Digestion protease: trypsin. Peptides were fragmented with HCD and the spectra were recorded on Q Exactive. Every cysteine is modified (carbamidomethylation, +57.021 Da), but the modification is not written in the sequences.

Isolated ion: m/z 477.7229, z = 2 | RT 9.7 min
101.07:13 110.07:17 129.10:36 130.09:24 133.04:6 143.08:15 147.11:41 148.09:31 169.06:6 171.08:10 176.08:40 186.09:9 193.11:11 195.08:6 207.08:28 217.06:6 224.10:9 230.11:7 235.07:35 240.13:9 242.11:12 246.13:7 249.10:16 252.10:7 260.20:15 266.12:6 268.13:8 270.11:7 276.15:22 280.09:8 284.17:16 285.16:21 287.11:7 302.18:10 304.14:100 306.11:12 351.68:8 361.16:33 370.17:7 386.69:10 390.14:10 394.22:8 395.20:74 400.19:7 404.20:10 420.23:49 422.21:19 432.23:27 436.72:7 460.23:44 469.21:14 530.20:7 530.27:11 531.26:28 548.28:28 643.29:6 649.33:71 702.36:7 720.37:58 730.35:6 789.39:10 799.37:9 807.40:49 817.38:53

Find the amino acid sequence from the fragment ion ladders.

Since the precursor at m/z 477.7229 has charge 2+, its neutral mass is 953.431 Da.

y series, read from the C-terminus, starting from water plus a proton (19.018):
y1 147.11: +128.09 = K
y2 260.20: +113.09 = L/I
y3 420.23: +160.03 = C(+57.02)
y4 548.28: +128.05 = Q
y5 649.33: +101.05 = T
y6 720.37: +71.04 = A
y7 807.40: +87.03 = S
Difference between MH+ and the last y ion: 147.04 = M(+15.99)

b ladder as read from the N-terminus, with a proton (1.007) as the base:
b2 235.07: +234.06 = maybe M(+15.99) + S; order not shown
b3 306.11: +71.04 = A

The matching peptide is M(ox)SATQCLK; 953.431 Da is its calculated mass. The mass differences alone cannot distinguish L from I.

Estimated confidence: near certain
What each peak is:
147.11: y1
260.20: y2
420.23: y3
548.28: y4
649.33: y5
720.37: y6
807.40: y7
404.20: y7++
235.07: b2
306.11: b3
129.10: y1-H2O
130.09: y1-NH3
530.27: y4-H2O
531.26: y4-NH3
702.36: y6-H2O
351.68: y6-H2O++
789.39: y7-H2O
395.20: y7-H2O++
171.08: b2-CH4SO
217.06: b2-H2O
242.11: b3-CH4SO
207.08: a2
469.21: precursor-NH3++
230.11: TQ internal
390.14: TQC internal
101.07: immonium Q
133.04: immonium C(cam)